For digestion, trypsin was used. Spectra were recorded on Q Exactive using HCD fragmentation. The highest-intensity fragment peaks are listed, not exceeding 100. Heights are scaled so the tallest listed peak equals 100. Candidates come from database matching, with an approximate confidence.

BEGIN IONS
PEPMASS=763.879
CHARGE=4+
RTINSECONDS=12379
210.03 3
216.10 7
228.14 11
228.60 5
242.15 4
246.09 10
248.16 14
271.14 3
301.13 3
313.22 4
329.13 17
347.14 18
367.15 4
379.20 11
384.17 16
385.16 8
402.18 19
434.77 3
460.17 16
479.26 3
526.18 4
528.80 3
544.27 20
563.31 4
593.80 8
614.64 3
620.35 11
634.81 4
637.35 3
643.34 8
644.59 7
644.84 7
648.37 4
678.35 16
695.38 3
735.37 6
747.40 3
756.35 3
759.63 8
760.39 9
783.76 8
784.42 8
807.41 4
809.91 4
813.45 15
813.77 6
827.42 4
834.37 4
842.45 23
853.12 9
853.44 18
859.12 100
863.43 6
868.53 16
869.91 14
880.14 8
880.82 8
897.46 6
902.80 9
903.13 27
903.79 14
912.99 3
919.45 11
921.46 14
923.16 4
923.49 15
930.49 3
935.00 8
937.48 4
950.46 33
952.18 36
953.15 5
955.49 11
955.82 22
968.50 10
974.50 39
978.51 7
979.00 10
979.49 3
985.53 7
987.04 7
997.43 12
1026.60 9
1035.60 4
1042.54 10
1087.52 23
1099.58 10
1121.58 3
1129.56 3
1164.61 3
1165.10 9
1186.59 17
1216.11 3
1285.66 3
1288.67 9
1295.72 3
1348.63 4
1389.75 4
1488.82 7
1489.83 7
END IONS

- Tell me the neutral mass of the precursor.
  3051.487 Da, obtained as 4 × (m/z − 1.00728).

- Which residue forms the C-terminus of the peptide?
  It is lysine (K).

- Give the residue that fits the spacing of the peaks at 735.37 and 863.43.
  Here the gap is 128.06, a match for glutamine (Q) with its residue mass of 128.06.

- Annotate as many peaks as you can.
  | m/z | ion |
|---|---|
| 248.16 | y2 +TK |
| 379.20 | y3 +M |
| 620.35 | y5 +QI |
| 735.37 | y6 +D |
| 863.43 | y7 +Q |
| 950.46 | y8 +S |
| 1087.52 | y9 +H |
| 544.27 | y9²⁺ |
| 1186.59 | y10 +V |
| 593.80 | y10²⁺ |
| 1285.66 | y11 +V |
| 643.34 | y11²⁺ |
| 760.39 | y13²⁺ +SF |
| 783.76 | y20³⁺ |
| 859.12 | y22³⁺ +PE |
| 902.80 | y23³⁺ +M |
| 955.49 | y25³⁺ +GT |
| 974.50 | y26³⁺ +G |
| 246.09 | b3 +MGG |
| 347.14 | b4 +T |
| 329.13 | b4-H2O |
| 460.17 | b5-H2O |
| 759.63 | prec-NH3⁴⁺ |
| 216.10 | internal SQ |
| 242.15 | internal LQ |
| 903.13 | y23³⁺ iso1 |
| 955.82 | y25³⁺ iso1 |

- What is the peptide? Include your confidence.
  1. MGGTMPEYRLQGLVSFVVHSQDQIMTK (confidence 99%)

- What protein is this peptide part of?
  Glycine N-acyltransferase (Glyat, Q91XE0), residues 230 to 256.

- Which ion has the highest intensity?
  The ion observed at m/z 859.12 is y22³⁺. It represents the last 22 residues (PEYRLQGLVSFVVHSQDQIMTK), charge 3+.